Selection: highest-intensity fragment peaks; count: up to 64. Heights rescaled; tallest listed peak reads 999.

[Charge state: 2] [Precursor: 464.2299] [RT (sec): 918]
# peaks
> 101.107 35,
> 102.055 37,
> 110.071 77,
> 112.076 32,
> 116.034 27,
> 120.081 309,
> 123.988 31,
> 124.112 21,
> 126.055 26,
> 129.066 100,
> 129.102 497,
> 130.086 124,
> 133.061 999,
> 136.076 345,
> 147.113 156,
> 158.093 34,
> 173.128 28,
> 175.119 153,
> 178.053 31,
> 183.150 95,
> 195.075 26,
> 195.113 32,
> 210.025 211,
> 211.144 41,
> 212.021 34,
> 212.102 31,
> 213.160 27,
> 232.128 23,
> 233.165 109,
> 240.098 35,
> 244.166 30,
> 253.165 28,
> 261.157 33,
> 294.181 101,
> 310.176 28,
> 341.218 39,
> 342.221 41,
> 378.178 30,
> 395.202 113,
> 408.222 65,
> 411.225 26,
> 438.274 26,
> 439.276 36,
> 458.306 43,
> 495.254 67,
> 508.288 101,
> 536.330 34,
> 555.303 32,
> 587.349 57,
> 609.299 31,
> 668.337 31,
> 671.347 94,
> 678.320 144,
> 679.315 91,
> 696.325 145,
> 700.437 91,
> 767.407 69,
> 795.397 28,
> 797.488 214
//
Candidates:
1) PPVNSNSVN [very strong]
Molecular formula: C38H62N12O15
Theoretical neutral mass: 926.4458 Da
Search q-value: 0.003
Protein's organism: Homo sapiens
Residues the ladder does not order: none
Matched peaks:
y(1)-NH3: 116.034
y(1): 133.061
b(2): 195.113
y(2): 232.128
b(3): 294.181
b(4): 408.222
b(5): 495.254
b(6): 609.299
a(7): 668.337
b(7)-H2O: 678.320
b(7)-NH3: 679.315
b(7): 696.325
a(8): 767.407
b(8): 795.397

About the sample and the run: The sample analysed here came from Homo sapiens. Sample details: strain: HEK293T; material: cell lysate; genotype: transient expression of GFP-TLNRD1; treatment: GFP-TLNRD1 bait; medium: DMEM with 10% fetal bovine serum; extract: GFP-Trap pulldown. Peptides were produced with trypsin as the protease. MS/MS on Orbitrap Fusion Lumos, fragmentation by HCD.